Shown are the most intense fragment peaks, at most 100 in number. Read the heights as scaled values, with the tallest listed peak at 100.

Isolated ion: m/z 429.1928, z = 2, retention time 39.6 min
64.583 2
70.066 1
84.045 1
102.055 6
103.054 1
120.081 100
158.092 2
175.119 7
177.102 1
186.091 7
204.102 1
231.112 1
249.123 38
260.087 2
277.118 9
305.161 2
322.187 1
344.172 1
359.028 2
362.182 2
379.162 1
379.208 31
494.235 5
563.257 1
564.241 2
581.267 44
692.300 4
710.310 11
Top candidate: FESDGFR, probability 0.99
Molecular formula: C38H52N10O13; Intensity explained: 93%; Species: Segatella baroniae; Observed mass: 856.371 Da; Stretches of unproven order: none
Ion assignments: 84.045 E-H2O immonium, 102.055 E immonium, 120.081 F immonium, 158.092 y1-NH3, 175.119 y1, 249.123 a2, 260.087 internal SDG, 277.118 b2, 305.161 y2-NH3, 322.187 y2, 362.182 y3-NH3, 379.208 y3, 494.235 y4, 563.257 y5-H2O, 564.241 y5-NH3, 581.267 y5, 692.300 y6-H2O, 710.310 y6

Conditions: The sample under study is from Segatella baroniae B14. Recorded for this sample: strain: B14; material: cells; medium: M2-B. Digested with trypsin. Acquisition: HCD on Q Exactive HF.